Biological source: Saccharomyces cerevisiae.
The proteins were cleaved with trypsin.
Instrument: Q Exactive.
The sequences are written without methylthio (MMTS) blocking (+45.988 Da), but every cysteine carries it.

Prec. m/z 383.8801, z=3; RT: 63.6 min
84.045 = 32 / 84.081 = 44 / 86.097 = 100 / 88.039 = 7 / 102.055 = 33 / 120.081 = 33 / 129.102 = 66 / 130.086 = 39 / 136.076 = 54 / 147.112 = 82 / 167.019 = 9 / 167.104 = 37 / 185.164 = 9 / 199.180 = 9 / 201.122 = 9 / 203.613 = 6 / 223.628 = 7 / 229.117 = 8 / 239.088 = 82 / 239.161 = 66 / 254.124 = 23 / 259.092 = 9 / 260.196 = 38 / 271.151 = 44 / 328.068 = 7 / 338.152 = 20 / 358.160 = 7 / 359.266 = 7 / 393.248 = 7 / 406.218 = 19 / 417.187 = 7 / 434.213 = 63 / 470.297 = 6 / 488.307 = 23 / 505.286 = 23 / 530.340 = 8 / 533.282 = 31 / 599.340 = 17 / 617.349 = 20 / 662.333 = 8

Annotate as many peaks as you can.
86.097 [Imm-L/I]; 147.112 [y1]; 129.102 [y1-H2O]; 434.213 [b3]; 136.076 [Imm-Y]; 84.081 [Imm-K-NH3]; 271.151 [b2]; 130.086 [y1-NH3]; 260.196 [y2]; 102.055 [Imm-E]; 84.045 [Imm-E-H2O]; 533.282 [b4]; 488.307 [y4]; 254.124 [b2-NH3]; 505.286 [a4]; 617.349 [y5]; 406.218 [a3]; 599.340 [y5-H2O]; 259.092 [internal EE]; 201.122 [internal VE-CO]; 229.117 [internal VE]; 359.266 [y3]; 358.160 [internal VEE]; 417.187 [b3-NH3]; 470.297 [y4-H2O]

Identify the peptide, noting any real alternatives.
NRYVEEVIK, 99%

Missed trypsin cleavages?
1 in total, after R2.

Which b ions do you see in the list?
b2, b3 and b4.

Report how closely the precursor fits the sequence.
Computed m/z 383.8803, giving -0.4 ppm error.

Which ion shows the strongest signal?
m/z 86.097 is due to Imm-L/I, that is, the immonium ion of leucine or isoleucine.